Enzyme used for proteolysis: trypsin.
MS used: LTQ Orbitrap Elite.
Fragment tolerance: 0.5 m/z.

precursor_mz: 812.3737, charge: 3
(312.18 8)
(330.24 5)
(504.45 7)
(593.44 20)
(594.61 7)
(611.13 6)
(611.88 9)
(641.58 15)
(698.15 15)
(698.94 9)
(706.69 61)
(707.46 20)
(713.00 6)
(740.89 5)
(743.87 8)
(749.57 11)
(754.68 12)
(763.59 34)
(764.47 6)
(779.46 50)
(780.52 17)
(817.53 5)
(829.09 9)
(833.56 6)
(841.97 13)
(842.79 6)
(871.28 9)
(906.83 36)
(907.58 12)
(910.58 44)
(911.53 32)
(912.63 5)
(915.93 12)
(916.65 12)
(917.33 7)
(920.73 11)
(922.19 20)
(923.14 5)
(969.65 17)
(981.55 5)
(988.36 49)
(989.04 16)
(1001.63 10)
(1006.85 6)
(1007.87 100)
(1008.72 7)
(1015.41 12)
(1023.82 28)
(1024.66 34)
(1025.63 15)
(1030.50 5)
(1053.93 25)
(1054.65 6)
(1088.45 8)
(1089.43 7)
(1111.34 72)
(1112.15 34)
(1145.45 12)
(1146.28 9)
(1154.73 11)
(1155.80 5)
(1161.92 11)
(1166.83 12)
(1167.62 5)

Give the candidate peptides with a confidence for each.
{"LTDMYERDPC(+57.02)MLMWWFLK": "99%"}

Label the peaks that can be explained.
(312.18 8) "b3-H2O+"
(330.24 5) "b3+"
(504.45 7) "?"
(593.44 20) "y4+"
(594.61 7) "y4+ isotope"
(611.13 6) "?"
(611.88 9) "?"
(641.58 15) "b10++"
(698.15 15) "?"
(698.94 9) "?"
(706.69 61) "y10++"
(707.46 20) "?"
(713.00 6) "?"
(740.89 5) "?"
(743.87 8) "?"
(749.57 11) "?"
(754.68 12) "?"
(763.59 34) "b12++"
(764.47 6) "?"
(779.46 50) "y5+"
(780.52 17) "y5+ isotope"
(817.53 5) "?"
(829.09 9) "b13++"
(833.56 6) "?"
(841.97 13) "y12++"
(842.79 6) "?"
(871.28 9) "?"
(906.83 36) "y13++"
(907.58 12) "?"
(910.58 44) "y6+"
(911.53 32) "y6+ isotope"
(912.63 5) "?"
(915.93 12) "?"
(916.65 12) "?"
(917.33 7) "?"
(920.73 11) "?"
(922.19 20) "b14++"
(923.14 5) "?"
(969.65 17) "?"
(981.55 5) "?"
(988.36 49) "y14++"
(989.04 16) "?"
(1001.63 10) "?"
(1006.85 6) "?"
(1007.87 100) "?"
(1008.72 7) "?"
(1015.41 12) "b15++"
(1023.82 28) "y7+"
(1024.66 34) "b8+"
(1025.63 15) "b8+ isotope"
(1030.50 5) "?"
(1053.93 25) "y15++"
(1054.65 6) "?"
(1088.45 8) "b16++"
(1089.43 7) "?"
(1111.34 72) "y16++"
(1112.15 34) "?"
(1145.45 12) "b17++"
(1146.28 9) "?"
(1154.73 11) "y8+"
(1155.80 5) "y8+ isotope"
(1161.92 11) "y17++"
(1166.83 12) "?"
(1167.62 5) "?"